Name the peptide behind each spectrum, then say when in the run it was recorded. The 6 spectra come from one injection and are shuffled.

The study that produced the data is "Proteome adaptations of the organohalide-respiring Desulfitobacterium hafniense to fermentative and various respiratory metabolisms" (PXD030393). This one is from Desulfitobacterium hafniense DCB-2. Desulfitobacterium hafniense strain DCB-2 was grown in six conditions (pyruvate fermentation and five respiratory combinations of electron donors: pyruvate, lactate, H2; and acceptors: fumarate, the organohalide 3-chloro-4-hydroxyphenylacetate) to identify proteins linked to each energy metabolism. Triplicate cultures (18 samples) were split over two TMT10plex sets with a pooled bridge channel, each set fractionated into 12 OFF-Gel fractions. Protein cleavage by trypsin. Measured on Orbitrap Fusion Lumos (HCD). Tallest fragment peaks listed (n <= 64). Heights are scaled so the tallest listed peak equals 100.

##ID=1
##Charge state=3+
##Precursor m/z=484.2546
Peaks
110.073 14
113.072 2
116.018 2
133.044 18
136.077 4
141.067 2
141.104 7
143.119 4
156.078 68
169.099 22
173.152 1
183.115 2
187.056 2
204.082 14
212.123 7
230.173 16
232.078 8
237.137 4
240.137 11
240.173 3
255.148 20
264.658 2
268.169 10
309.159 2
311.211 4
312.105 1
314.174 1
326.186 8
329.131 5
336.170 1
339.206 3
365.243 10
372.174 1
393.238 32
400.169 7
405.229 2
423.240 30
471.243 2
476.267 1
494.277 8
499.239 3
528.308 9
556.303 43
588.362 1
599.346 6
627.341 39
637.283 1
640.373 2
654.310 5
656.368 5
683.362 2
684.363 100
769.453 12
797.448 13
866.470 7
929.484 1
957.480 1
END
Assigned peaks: 156.078 (y1 +H); 255.148 (y2 +V); 326.186 (y3 +A); 423.240 (y4 +P); 212.123 (y4++); 494.277 (y5 +A); 654.310 (y6 +C[Carbamidomethyl]); 393.238 (b1 +[TMT6plex]-Y); 556.303 (b2 +Y); 627.341 (b3 +A); 684.363 (b4 +G); 797.448 (b5 +L); 957.480 (b6 +C[Carbamidomethyl]); 237.137 (y2-H2O); 405.229 (y4-H2O); 365.243 (a1); 528.308 (a2); 599.346 (a3); 656.368 (a4); 769.453 (a5); 929.484 (a6); 141.104 (internal-AP-CO); 169.099 (internal-AP); 204.082 (internal-C[Carbamidomethyl]A-CO); 232.078 (internal-C[Carbamidomethyl]A); 240.137 (internal-APA); 268.169 (internal-PAV); 329.131 (internal-C[Carbamidomethyl]AP); 339.206 (internal-APAV); 400.169 (internal-C[Carbamidomethyl]APA); 110.073 (imm. H); 133.044 (imm. C(cam)); 136.077 (imm. Y); 230.173 (intact tag)
Proposed sequence: [TMT6plex]-YYAGLC[Carbamidomethyl]APAVH (0.99)
RT: 81.7 min

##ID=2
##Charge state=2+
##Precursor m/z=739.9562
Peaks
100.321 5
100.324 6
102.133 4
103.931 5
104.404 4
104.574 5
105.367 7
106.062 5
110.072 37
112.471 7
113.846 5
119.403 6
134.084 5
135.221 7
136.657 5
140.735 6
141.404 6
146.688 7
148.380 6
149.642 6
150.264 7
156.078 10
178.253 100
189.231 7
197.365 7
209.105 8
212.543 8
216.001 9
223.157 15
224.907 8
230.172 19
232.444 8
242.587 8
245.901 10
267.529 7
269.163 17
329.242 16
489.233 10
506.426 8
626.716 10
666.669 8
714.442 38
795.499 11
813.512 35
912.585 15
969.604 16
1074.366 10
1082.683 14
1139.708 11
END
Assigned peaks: 269.163 (y2 +HL); 329.242 (b1 +[TMT6plex]-V); 714.442 (b6); 813.512 (b7 +V); 912.585 (b8 +V); 969.604 (b9 +G); 1082.683 (b10 +L); 1139.708 (b11 +G); 795.499 (b7-H2O); 110.072 (imm. H); 230.172 (intact tag)
Proposed sequence: [TMT6plex]-VVGGATVVGLGAHL (0.99)
RT: 98.9 min

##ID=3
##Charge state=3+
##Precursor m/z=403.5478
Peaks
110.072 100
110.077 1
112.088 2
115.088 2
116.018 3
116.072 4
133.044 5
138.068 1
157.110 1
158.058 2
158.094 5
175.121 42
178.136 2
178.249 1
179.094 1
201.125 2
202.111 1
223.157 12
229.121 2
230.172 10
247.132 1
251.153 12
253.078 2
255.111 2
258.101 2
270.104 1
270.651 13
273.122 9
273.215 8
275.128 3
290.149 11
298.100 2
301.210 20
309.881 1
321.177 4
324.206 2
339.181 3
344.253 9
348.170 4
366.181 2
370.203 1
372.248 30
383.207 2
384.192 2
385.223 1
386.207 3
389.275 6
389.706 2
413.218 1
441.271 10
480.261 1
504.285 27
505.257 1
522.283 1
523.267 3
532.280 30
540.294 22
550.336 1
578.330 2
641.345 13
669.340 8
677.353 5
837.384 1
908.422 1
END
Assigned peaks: 175.121 (y1 +R); 290.149 (y2 +D); 540.294 (y4 +HL); 270.651 (y4++); 677.353 (y5 +H); 339.181 (y5++); 837.384 (y6 +C[Carbamidomethyl]); 908.422 (y7 +A); 301.210 (b1 +[TMT6plex]-A); 372.248 (b2 +A); 532.280 (b3 +C[Carbamidomethyl]); 669.340 (b4 +H); 157.110 (y1-H2O); 158.094 (y1-NH3); 273.122 (y2-NH3); 385.223 (y3-H2O); 386.207 (y3-NH3); 522.283 (y4-H2O); 523.267 (y4-NH3); 273.215 (a1); 344.253 (a2); 504.285 (a3); 641.345 (a4); 201.125 (internal-LD-CO); 223.157 (internal-HL-CO); 229.121 (internal-LD); 247.132 (internal-HH-CO); 251.153 (internal-HL); 270.104 (internal-C[Carbamidomethyl]H-CO); 275.128 (internal-HH); 298.100 (internal-C[Carbamidomethyl]H); 366.181 (internal-HLD); 110.072 (imm. H); 112.088 (imm. R-NH3); 133.044 (imm. C(cam)); 230.172 (intact tag)
Proposed sequence: [TMT6plex]-AAC[Carbamidomethyl]HHLDR (0.99)
RT: 33.6 min

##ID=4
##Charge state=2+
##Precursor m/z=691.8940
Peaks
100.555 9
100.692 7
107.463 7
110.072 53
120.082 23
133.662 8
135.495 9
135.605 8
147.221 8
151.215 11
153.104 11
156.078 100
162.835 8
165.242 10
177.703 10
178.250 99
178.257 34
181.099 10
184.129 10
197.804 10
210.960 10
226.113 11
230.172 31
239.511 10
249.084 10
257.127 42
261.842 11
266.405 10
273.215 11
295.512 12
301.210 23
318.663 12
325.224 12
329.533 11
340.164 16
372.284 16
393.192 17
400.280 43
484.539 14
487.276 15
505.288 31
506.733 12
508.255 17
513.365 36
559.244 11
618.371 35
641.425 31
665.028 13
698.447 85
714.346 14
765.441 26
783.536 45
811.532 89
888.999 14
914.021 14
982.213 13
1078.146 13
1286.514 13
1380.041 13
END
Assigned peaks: 156.078 (y1 +H); 257.127 (y2 +T); 301.210 (b1 +[TMT6plex]-A); 400.280 (b2 +V); 513.365 (b3 +L); 641.425 (b4 +Q); 698.447 (b5 +G); 811.532 (b6 +L); 340.164 (y3-CH4SO); 508.255 (y5-CH4SO); 273.215 (a1); 372.284 (a2); 783.536 (a6); 110.072 (imm. H); 230.172 (intact tag)
Proposed sequence: [TMT6plex]-AVLQGLPAM[Oxidation]TH (0.85) or [TMT6plex]-AVLQGLP[Oxidation]AMTH (0.15)
Positional isomers that this scan does not fully resolve.
RT: 81.2 min

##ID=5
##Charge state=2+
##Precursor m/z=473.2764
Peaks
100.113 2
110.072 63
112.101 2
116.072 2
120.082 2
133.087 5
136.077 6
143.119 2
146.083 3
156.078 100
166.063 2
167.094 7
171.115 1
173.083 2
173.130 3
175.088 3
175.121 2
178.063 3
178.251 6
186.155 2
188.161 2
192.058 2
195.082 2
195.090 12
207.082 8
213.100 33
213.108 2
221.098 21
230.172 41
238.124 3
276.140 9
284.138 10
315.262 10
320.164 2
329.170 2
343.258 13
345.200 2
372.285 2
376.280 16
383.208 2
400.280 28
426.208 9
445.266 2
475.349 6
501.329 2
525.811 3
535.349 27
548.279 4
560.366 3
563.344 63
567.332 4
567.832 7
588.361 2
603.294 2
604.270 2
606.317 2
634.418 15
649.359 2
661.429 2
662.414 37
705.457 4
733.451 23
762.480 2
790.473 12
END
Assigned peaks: 156.078 (y1 +H); 213.100 (y2 +G); 284.138 (y3 +A); 383.208 (y4 +V); 603.294 (y6 +GY); 343.258 (b1 +[TMT6plex]-I); 400.280 (b2 +G); 563.344 (b3 +Y); 662.414 (b4 +V); 733.451 (b5 +A); 790.473 (b6 +G); 195.090 (y2-H2O); 315.262 (a1); 372.285 (a2); 535.349 (a3); 634.418 (a4); 705.457 (a5); 762.480 (a6); 143.119 (internal-VA-CO); 171.115 (internal-VA); 320.164 (internal-GYV); 110.072 (imm. H); 136.077 (imm. Y); 230.172 (intact tag)
Proposed sequence: [TMT6plex]-IGYVAGH (0.98)
RT: 67.2 min

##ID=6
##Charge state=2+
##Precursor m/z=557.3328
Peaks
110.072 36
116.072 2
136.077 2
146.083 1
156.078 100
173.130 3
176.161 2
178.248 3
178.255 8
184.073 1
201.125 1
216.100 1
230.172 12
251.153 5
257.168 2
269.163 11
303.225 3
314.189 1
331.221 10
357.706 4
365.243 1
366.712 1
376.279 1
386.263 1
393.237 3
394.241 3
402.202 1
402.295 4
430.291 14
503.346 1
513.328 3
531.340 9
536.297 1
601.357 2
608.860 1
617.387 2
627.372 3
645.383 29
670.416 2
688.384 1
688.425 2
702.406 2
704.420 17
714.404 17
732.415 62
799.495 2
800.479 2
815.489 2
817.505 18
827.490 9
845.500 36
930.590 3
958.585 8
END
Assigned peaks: 156.078 (y1 +H); 269.163 (y2 +I); 331.221 (b1 +[TMT6plex]-T); 430.291 (b2 +V); 531.340 (b3 +T); 645.383 (b4 +N); 732.415 (b5 +S); 845.500 (b6 +L); 958.585 (b7 +I); 251.153 (y2-H2O); 513.328 (b3-H2O); 627.372 (b4-H2O); 714.404 (b5-H2O); 827.490 (b6-H2O); 303.225 (a1); 402.295 (a2); 503.346 (a3); 617.387 (a4); 704.420 (a5); 817.505 (a6); 930.590 (a7); 173.130 (internal-VT-CO); 201.125 (internal-VT); 216.100 (internal-TN); 402.202 (internal-VTNS); 110.072 (imm. H); 230.172 (intact tag)
Proposed sequence: [TMT6plex]-TVTNSLIH (0.99)
RT: 70.9 min